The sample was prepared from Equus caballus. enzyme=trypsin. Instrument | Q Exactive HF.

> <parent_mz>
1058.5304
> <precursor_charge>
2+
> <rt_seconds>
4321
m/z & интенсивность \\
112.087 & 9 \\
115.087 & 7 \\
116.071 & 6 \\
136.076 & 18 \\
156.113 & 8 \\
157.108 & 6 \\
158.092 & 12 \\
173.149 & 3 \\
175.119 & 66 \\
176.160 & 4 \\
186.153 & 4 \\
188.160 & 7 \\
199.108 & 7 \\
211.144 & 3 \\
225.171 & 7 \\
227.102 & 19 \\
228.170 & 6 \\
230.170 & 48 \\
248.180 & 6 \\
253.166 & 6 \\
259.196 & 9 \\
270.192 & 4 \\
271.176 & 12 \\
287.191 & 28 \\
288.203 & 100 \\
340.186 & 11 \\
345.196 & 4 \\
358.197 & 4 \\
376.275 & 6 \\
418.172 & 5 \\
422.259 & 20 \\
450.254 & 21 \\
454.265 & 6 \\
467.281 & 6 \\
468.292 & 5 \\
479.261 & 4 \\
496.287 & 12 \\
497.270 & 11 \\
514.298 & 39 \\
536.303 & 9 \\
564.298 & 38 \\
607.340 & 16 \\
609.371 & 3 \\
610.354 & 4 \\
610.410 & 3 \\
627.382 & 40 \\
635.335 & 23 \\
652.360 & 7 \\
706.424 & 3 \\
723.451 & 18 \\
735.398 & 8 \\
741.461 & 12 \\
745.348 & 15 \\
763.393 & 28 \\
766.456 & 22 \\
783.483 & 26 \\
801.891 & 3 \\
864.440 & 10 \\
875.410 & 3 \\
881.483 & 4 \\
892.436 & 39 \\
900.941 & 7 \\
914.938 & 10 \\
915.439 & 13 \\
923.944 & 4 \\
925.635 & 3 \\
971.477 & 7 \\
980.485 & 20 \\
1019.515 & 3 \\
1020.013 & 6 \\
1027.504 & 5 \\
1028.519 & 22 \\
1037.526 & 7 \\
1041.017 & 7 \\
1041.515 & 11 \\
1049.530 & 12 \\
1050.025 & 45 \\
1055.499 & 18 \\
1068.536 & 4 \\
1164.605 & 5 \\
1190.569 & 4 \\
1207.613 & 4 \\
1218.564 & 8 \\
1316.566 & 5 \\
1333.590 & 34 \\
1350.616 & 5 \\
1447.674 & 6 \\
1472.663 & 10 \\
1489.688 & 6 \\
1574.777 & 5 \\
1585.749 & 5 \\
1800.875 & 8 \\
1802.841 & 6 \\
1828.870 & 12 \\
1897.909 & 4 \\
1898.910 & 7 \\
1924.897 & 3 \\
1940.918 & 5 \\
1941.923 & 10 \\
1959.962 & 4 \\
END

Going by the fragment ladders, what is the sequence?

The uncharged mass of the precursor at m/z 1058.5304 (2+) is 2115.046 Da.

y-ion ladder, read starting at the C-terminus, from H2O plus a proton (19.018):
y1 175.119: +156.101 = R
y2 288.203: +113.084 = L/I
y4 514.298: +226.095 = a gap (could be E + P, in either order)
y5 627.382: +113.084 = L/I
y6 783.483: +156.101 = R
Subtract the last y ion from the whole peptide (MH+): 1332.57 = residues left unassigned

b-ion ladder, read starting at the N-terminus, from a single proton (1.007):
b1 287.191: +286.184 = G with the terminal +229.16
b2 450.254: +163.063 = Y
b3 564.298: +114.044 = N
b4 635.335: +71.037 = A
b5 763.393: +128.058 = Q
b6 892.436: +129.043 = E
b7 1055.499: +163.063 = Y
b8 1218.564: +163.065 = Y
b9 1333.590: +115.026 = D
b10 1489.688: +156.098 = R
b? 1828.870: +339.182 = residues left unassigned
Beyond the last b ion, up to the whole peptide (MH+, less water): 269.17 = a gap (could be L/I + R, in either order)

Partial sequence: [TMT6plex]-GYNAQEYYDRL<gap 226.095>LR. Any L could be I.

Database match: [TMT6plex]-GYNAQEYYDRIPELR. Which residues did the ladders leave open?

- PE: calculated 226.095, observed 226.095
The whole peptide comes to 2115.059 Da, against 2115.046 measured.

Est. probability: 99%
Annotation: 175.119 y1, 288.203 y2, 514.298 y4, 627.382 y5, 783.483 y6, 915.439 y14²⁺, 287.191 b1, 450.254 b2, 564.298 b3, 635.335 b4, 763.393 b5, 892.436 b6, 1055.499 b7, 1218.564 b8, 1333.590 b9, 1489.688 b10, 745.348 b10²⁺, 801.891 b11²⁺, 1828.870 b13, 914.938 b13²⁺, 971.477 b14²⁺, 157.108 y1-H2O, 158.092 y1-NH3, 270.192 y2-H2O, 271.176 y2-NH3, 496.287 y4-H2O, 497.270 y4-NH3, 609.371 y5-H2O, 610.354 y5-NH3, 766.456 y6-NH3, 881.483 y7-NH3, 1207.613 y9-NH3, 875.410 b6-NH3, 1316.566 b9-NH3, 1472.663 b10-NH3, 1585.749 b11-NH3, 259.196 a1, 422.259 a2, 536.303 a3, 607.340 a4, 735.398 a5, 864.440 a6, 1027.504 a7, 1190.569 a8, 1800.875 a13, 1049.530 parent-H2O²⁺, 1050.025 parent-NH3²⁺, 199.108 internal-PE-CO, 211.144 internal-IP, 227.102 internal-PE, 340.186 internal-IPE, 112.087 imm R-NH3, 136.076 imm Y, 230.170 tag ion